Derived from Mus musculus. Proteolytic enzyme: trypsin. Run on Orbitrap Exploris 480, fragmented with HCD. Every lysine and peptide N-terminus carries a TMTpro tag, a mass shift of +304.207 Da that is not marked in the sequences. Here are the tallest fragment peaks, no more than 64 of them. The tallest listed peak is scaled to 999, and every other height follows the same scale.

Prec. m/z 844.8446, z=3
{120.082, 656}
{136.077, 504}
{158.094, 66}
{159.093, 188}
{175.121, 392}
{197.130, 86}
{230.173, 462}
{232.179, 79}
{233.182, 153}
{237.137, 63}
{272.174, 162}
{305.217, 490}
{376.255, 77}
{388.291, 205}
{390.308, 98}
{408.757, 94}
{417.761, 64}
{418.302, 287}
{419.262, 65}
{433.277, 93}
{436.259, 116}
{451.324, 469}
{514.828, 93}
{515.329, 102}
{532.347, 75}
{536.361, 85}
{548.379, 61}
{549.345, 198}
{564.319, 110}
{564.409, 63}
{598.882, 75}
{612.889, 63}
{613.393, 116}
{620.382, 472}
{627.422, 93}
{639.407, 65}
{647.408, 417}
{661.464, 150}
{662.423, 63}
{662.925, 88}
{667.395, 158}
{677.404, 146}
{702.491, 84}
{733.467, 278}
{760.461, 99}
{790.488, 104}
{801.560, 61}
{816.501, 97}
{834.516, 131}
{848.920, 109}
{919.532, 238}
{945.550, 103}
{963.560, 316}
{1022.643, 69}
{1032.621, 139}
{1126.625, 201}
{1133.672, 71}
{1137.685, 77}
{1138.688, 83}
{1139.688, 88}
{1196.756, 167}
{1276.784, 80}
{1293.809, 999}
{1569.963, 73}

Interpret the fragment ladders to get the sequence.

The precursor sits at m/z 844.8446 with charge 3+, so the neutral mass is 2531.512 Da.

Take water plus a proton (19.018) as the start and read the y series from the C-terminus:
y1 175.121: +156.103 = R
y2 272.174: +97.053 = P
y? 667.395: +395.221 = an unresolved gap
y? 1196.756: +529.361 = possibly K(+304.21) + P
y? 1293.809: +97.053 = P
y? 1569.963: +276.154 = possibly L/I + Y
Going from the last y ion to the whole peptide (MH+): 962.56 = an unresolved gap

b ions in order from the N-terminus, measured from a proton (1.007):
b1 418.302: +417.295 = L/I with the terminal +304.21
b2 549.345: +131.043 = M
b3 620.382: +71.037 = A
b4 733.467: +113.085 = L/I
b5 834.516: +101.049 = T
b6 963.560: +129.044 = E
b7 1126.625: +163.065 = Y

Given the precursor mass, the b ion at 1126.625 and the y ion at 1293.809 break bonds that are 113.09 apart: L/I

Together the steps give LMALTEYLP(529.361 Da)(395.221 Da)PR, with each open stretch written as its mass. Leu and Ile weigh the same, so both are written L.

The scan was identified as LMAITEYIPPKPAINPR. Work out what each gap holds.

529.361 = PK[TMTpro] (calculated 529.355)
395.221 = PAIN (calculated 395.217)
Total: 2531.479 Da calculated, 2531.512 Da from the precursor.

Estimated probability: 0.99
What each peak is:
m/z 175.121: y1+
m/z 272.174: y2+
m/z 667.395: y6+
m/z 1196.756: y8+
m/z 598.882: y8++
m/z 1293.809: y9+
m/z 647.408: y9++
m/z 1569.963: y11+
m/z 418.302: b1+
m/z 549.345: b2+
m/z 620.382: b3+
m/z 733.467: b4+
m/z 834.516: b5+
m/z 963.560: b6+
m/z 1126.625: b7+
m/z 158.094: y1-NH3+
m/z 1276.784: y9-NH3+
m/z 816.501: b5-H2O+
m/z 945.550: b6-H2O+
m/z 390.308: a1+
m/z 627.422: internal PPK
m/z 136.077: immonium Y
m/z 305.217: cleaved tag